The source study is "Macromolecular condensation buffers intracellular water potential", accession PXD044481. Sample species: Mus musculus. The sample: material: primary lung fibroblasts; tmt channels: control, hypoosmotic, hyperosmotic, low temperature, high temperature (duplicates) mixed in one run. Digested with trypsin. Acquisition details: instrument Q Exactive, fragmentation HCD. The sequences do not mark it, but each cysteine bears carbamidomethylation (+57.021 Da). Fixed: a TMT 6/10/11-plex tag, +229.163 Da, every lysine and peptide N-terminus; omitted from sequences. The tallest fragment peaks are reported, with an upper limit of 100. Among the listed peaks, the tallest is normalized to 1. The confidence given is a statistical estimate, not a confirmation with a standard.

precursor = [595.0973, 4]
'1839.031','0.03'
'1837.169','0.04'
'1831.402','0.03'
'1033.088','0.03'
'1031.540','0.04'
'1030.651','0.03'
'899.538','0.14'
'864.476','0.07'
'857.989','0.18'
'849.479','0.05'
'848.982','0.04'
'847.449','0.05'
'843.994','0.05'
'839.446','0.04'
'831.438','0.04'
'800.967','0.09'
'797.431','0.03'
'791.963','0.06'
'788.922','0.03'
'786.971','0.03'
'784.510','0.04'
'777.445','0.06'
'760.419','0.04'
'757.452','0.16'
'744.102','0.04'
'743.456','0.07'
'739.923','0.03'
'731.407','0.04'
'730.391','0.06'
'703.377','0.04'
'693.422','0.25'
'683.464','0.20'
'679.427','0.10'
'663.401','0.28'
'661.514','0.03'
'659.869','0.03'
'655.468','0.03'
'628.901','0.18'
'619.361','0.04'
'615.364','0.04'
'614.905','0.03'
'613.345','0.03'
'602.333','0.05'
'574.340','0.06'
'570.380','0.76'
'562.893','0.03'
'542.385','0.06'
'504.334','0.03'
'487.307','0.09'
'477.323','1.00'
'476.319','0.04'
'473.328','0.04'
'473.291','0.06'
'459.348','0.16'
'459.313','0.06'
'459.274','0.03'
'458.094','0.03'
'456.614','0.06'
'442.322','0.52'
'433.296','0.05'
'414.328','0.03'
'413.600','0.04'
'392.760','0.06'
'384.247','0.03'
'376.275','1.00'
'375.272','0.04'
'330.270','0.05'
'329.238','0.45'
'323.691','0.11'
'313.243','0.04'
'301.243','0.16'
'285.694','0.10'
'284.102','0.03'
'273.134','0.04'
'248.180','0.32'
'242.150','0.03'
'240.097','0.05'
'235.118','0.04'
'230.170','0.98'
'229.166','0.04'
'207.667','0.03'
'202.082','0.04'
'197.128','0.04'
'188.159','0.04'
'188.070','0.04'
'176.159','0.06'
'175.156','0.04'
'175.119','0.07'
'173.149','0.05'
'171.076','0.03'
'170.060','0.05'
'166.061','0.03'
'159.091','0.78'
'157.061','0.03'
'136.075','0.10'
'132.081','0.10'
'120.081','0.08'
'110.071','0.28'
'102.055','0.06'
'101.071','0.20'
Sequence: VIQLTDKEQSNWTK
Estimated confidence: high, 99%
Elemental formula: C98[13C]12H180N23[15N]3O31; Monoisotopic mass: 2376.3621 Da; Precursor error: -0.9 ppm; Share of listed intensity explained: 74%; Cleavages seen: 13 of 13; Source protein: 5'-3' exoribonuclease 1 (Xrn1, P97789); Observed mass: 2376.360 Da
Peak annotations: Imm-Q at 101.071, Imm-E at 102.055, Imm-W at 159.091, internal SN at 202.082, whole tag at 230.170, internal IQ at 242.150, a1 at 301.243, y3-NH3 2+ at 323.691, b1 at 329.238, y1 at 376.275, a2 at 414.328, b2 at 442.322, y2-H2O at 459.313, internal DK at 473.291, y2 at 477.323, internal KE at 487.307, a3 at 542.385, b3 at 570.380, internal TDK at 574.340, internal DKE at 602.333, internal KEQ at 615.364, b7 2+ at 628.901, a4 at 655.468, y3 at 663.401, b4 at 683.464, b8 2+ at 693.422, internal TDKE at 703.377, internal DKEQ at 730.391, y8-NH3 2+ at 731.407, y8 2+ at 739.923, b9 2+ at 757.452, y4-NH3 at 760.419, y4 at 777.445, b5 at 784.510, y9-NH3 2+ at 788.922, b10-H2O 2+ at 791.963, y9 2+ at 797.431, b10 2+ at 800.967, y10-NH3 2+ at 839.446, y5-NH3 at 847.449, b11-H2O 2+ at 848.982, b11-NH3 2+ at 849.479, b11 2+ at 857.989, y5 at 864.476, b6 at 899.538